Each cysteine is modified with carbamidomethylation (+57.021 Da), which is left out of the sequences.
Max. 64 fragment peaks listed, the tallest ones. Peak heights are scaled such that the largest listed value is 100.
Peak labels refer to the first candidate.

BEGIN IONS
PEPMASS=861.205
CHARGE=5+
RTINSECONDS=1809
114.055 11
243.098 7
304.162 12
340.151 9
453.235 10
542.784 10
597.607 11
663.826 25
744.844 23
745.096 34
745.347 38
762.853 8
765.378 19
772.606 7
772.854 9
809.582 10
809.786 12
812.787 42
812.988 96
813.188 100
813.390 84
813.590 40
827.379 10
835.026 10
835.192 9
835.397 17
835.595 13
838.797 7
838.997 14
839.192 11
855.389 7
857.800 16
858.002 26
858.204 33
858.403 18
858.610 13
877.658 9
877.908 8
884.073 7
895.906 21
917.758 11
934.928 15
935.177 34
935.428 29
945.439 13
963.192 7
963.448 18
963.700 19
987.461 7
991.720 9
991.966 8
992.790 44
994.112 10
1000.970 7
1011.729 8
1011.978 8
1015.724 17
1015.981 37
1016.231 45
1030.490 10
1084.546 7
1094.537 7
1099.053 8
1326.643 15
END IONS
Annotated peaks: 304.162 y2; 762.853 y13++; 827.379 y14++; 895.906 y15++; 597.607 y15+++; 945.439 y16++; 1030.490 y18++; 884.073 y24+++; 917.758 y25+++; 992.790 y27+++; 812.787 y36^5; 114.055 b1; 243.098 b2; 340.151 b3; 453.235 b4; 1326.643 b11; 663.826 b11++; 857.800 prec-NH3^5; 812.988 y36^5 13C; 813.188 y36^5 13C2; 813.390 y36^5 13C3; 858.002 prec-NH3^5 13C; 858.204 prec-NH3^5 13C2; 858.403 prec-NH3^5 13C3
Putative peptide: [+42.0106]-AEPLLTEHQHQPQTSNCTGAAVVHEEHTSERPPSAEER 0.90
Modified residues: acetylation on the N-terminus; Formula: C178H277N57O66S; Monoisotopic mass: 4300.9792 Da; Share of listed intensity explained: 51%; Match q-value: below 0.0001; Source protein: Protein HEXIM1 (Hexim1, Q8R409); Residues: 2-39; Taxon: Mus musculus; Neutral mass: 4300.989 Da; Residues whose order the peaks leave open: L5-Q11, P12-Q13, S15-A20, A21-V22, E26-E36, E37-R38

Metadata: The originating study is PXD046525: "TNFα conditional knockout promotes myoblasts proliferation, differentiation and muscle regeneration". Source species: Mus musculus. The protease here was trypsin. Instrument: Orbitrap Exploris 480, HCD.